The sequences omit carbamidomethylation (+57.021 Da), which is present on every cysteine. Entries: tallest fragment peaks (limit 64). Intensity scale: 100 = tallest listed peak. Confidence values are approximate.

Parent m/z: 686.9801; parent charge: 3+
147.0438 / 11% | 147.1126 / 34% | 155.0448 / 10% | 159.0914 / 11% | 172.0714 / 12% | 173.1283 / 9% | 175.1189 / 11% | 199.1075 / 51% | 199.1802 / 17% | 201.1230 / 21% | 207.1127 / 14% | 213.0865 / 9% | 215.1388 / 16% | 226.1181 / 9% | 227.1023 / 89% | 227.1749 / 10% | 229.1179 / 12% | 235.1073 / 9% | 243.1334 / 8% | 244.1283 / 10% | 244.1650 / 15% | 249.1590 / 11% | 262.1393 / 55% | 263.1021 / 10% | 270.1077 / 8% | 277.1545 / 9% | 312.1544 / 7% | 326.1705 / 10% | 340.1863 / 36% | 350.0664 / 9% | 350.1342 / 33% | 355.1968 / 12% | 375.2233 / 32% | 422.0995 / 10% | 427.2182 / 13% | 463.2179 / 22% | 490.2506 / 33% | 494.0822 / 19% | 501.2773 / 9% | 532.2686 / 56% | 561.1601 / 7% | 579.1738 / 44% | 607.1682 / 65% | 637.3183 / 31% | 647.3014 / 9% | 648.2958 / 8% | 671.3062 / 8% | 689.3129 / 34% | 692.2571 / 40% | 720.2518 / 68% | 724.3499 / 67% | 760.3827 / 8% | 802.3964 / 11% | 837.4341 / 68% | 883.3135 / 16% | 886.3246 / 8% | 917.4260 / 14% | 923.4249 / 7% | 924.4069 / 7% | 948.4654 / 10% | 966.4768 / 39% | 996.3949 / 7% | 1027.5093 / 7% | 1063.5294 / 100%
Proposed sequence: GNGPDLIYLPELSFDIDK and an iron(III) ion in place of three protons (+52.911 Da), position not fixed by the fragments
Probability: 0.90
Source protein: Pyrophosphate--fructose 6-phosphate 1-phosphotransferase (pfp, A3DCA6) | Location: 207-224 | Precursor neutral mass: 2057.918 Da
Peaks accounted for:
147.1126	y(1)
155.0448	b(2)-NH3
172.0714	b(2)
173.1283	internal-LS-CO
199.1075	internal-PE-CO
199.1802	internal-LI-CO
201.1230	internal-LS
207.1127	internal-SF-CO
215.1388	internal-EL-CO
227.1023	internal-PE
227.1749	internal-LI
229.1179	internal-DI
235.1073	internal-SF
243.1334	internal-EL
244.1283	y(2)-H2O
249.1590	internal-IY-CO
262.1393	y(2)
263.1021	internal-FD
277.1545	internal-IY
340.1863	internal-LPE
350.1342	internal-SFD
375.2233	y(3)
427.2182	internal-PELS
463.2179	internal-LSFD
490.2506	y(4)
494.0822	b(5)
532.2686	y(9)++
579.1738	a(6)
607.1682	b(6)
637.3183	y(5)
689.3129	internal-PELSFD
692.2571	a(7)
720.2518	b(7)
724.3499	y(6)
837.4341	y(7)
883.3135	b(8)
948.4654	y(8)-H2O
966.4768	y(8)
996.3949	b(9)
1063.5294	y(9)

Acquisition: Experimental condition: organism: SEM1b microbial consortium (Ruminiclostridium thermocellum, Coprothermobacter proteolyticus, Methanothermobacter thermautotrophicus and others); material: cells from culture; medium: spruce cellulose medium; time: 18 h. Proteolysis was carried out with trypsin. Peptides were fragmented with HCD and the spectra were recorded on Q Exactive.